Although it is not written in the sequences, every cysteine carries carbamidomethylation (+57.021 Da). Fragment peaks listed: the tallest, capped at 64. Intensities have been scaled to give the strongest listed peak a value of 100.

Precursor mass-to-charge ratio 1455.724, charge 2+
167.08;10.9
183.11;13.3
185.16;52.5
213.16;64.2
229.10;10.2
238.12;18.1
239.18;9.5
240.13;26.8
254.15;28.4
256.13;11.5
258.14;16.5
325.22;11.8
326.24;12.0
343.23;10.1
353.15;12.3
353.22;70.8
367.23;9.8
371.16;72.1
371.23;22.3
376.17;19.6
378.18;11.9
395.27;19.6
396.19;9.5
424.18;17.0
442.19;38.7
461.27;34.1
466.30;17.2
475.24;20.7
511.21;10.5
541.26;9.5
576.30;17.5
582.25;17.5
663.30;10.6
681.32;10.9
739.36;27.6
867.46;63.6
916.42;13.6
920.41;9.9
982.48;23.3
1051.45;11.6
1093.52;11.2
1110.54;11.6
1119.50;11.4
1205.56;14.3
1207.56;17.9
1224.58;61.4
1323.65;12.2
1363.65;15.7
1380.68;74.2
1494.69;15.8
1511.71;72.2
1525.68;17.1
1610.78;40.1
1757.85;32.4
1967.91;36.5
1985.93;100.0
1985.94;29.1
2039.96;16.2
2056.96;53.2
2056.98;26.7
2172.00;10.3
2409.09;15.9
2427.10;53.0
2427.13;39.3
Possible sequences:
  VIISAPSADAPMFVMGVNQDKYDNSLK (confident, 99%)
Modifications: none; Elemental formula: C128H204N32O41S2; Theoretical neutral mass: 2909.4303 Da; Explained intensity: 61%; Bonds covered: 18 of 26; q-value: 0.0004; Residues the ladder does not order: V1-I2, S4-A5, P6-A8, P11-M12, N24-K27
What each peak is:
167.08;10.9 <none>
183.11;13.3 <none>
185.16;52.5 <a2>
213.16;64.2 <b2>
229.10;10.2 <int PM>
238.12;18.1 <int SAP-H2O>
239.18;9.5 <none>
240.13;26.8 <none>
254.15;28.4 <none>
256.13;11.5 <int SAP>
258.14;16.5 <none>
325.22;11.8 <none>
326.24;12.0 <b3>
343.23;10.1 <none>
353.15;12.3 <none>
353.22;70.8 <none>
367.23;9.8 <none>
371.16;72.1 <int PSAD>
371.23;22.3 <none>
376.17;19.6 <int PMF>
378.18;11.9 <none>
395.27;19.6 <b4-H2O>
396.19;9.5 <none>
424.18;17.0 <none>
442.19;38.7 <int PSADA>
461.27;34.1 <y4>
466.30;17.2 <b5-H2O>
475.24;20.7 <int PMFV>
511.21;10.5 <none>
541.26;9.5 <none>
576.30;17.5 <y5>
582.25;17.5 <none>
663.30;10.6 <int PMFVMG>
681.32;10.9 <none>
739.36;27.6 <y6>
867.46;63.6 <y7>
916.42;13.6 <none>
920.41;9.9 <none>
982.48;23.3 <y8>
1051.45;11.6 <none>
1093.52;11.2 <y9-NH3>
1110.54;11.6 <y9>
1119.50;11.4 <none>
1205.56;14.3 <y22-NH3^2>
1207.56;17.9 <y10-NH3>
1224.58;61.4 <y10>
1323.65;12.2 <y11>
1363.65;15.7 <y12-NH3>
1380.68;74.2 <y12>
1494.69;15.8 <y13-NH3>
1511.71;72.2 <y13>
1525.68;17.1 <none>
1610.78;40.1 <y14>
1757.85;32.4 <y15>
1967.91;36.5 <none>
1985.93;100.0 <none>
1985.94;29.1 <y17>
2039.96;16.2 <y18-NH3>
2056.96;53.2 <none>
2056.98;26.7 <y18>
2172.00;10.3 <y19>
2409.09;15.9 <none>
2427.10;53.0 <none>
2427.13;39.3 <y22>

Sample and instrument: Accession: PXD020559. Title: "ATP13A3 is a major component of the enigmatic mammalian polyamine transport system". The sample was sourced from Cricetulus griseus. Recorded for this sample: strain: CHO cells; material: cells; extract: membrane fraction. The peptides result from digestion with trypsin. MS instrument: Q Exactive HF. Fragments with a clear isotope pattern were recalculated as singly charged ions.